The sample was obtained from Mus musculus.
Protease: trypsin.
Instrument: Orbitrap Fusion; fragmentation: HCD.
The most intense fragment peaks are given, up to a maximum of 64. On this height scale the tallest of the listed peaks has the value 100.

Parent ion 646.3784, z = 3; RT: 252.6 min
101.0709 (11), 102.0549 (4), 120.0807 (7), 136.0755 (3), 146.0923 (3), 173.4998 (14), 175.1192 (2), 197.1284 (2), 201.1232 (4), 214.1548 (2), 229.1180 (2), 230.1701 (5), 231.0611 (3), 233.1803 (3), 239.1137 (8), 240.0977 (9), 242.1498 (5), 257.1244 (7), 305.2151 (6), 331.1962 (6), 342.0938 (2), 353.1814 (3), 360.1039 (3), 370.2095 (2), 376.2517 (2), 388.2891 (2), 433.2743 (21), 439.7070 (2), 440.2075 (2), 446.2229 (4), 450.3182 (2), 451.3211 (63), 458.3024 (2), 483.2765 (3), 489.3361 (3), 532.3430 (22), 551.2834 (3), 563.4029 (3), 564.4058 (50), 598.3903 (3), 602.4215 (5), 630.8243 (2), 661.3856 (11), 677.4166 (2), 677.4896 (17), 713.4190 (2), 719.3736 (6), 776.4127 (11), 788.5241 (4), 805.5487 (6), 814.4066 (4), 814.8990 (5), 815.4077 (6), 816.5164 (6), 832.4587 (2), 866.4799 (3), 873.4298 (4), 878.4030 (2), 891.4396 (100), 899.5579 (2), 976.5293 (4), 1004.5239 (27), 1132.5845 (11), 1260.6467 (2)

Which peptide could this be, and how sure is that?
{"[TMTpro]-QVEDDIQQLLK[TMTpro]": "99%"}

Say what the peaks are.
y1 (451.32), y2 (564.41), y3 (677.49), y4 (805.55), b1 (433.27), b2 (532.34), b3 (661.39), b4 (776.41), b5 (891.44), b6 (1004.52), b7 (1132.58), b8 (1260.65), y4-NH3 (788.52), b5-H2O (873.43), a6 (976.53), internal VE-CO (201.12), internal IQ-CO (214.15), internal VE (229.12), internal DD (231.06), internal IQ (242.15), internal QQ (257.12), internal EDD-H2O (342.09), internal EDD (360.10), internal IQQ (370.21), Q immonium (101.07), E immonium (102.05), tag ion (305.22)

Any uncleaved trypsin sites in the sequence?
No missed cleavages.

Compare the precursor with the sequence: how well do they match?
Computed m/z 646.3782, giving +0.4 ppm error.

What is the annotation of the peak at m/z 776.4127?
m/z 776.4127 = b4; the first 4 residues (QVED), charge 1+.

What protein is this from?
26S proteasome regulatory subunit 7 (Psmc2, P46471), residues 47 to 57.